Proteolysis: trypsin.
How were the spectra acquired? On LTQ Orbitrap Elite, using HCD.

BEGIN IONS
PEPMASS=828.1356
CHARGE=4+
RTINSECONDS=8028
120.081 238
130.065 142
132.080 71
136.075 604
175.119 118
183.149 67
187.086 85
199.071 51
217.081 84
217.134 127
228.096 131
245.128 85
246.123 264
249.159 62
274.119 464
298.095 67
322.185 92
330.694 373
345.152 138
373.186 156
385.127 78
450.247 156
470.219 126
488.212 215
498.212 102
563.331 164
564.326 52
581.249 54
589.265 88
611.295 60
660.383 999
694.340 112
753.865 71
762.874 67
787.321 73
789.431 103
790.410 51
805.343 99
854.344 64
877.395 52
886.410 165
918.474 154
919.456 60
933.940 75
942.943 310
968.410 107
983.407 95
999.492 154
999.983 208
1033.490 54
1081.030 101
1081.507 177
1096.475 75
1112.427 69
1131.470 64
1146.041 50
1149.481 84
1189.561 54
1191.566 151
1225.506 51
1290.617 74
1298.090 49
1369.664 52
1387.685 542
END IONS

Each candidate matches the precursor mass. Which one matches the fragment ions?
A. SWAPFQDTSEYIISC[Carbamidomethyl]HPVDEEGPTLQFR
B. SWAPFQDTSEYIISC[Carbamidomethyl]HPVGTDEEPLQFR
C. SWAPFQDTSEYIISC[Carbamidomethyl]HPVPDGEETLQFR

Final answer: B, SWAPFQDTSEYIISC[Carbamidomethyl]HPVGTDEEPLQFR. A count of matched b and y ions gives 16 for A, 21 for B and 16 for C.

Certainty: 99%
Matched peaks:
120.081  immonium F
136.075  immonium Y
175.119  y1
199.071  internal-DT-18
217.081  internal-DT
217.134  internal-PF-28
245.128  internal-PF
246.123  a2
274.119  b2
298.095  internal-C[Carbamidomethyl]H
322.185  y2
330.694  y5^2
345.152  b3
373.186  internal-PFQ
385.127  internal-SC[Carbamidomethyl]H
450.247  y3
488.212  internal-PFQD
498.212  internal-ISC[Carbamidomethyl]H
563.331  y4
589.265  internal-PFQDT
660.383  y5
694.340  y12^2
753.865  y13-18^2
762.874  y13^2
789.431  y6
877.395  y15-18^2
886.410  y15^2
918.474  y7
933.940  y16-18^2
942.943  y16^2
999.492  y17^2
1033.490  y8
1081.030  y18^2
1131.470  b10-18
1149.481  b10
1191.566  y10
1290.617  y11
1369.664  y12-18
1387.685  y12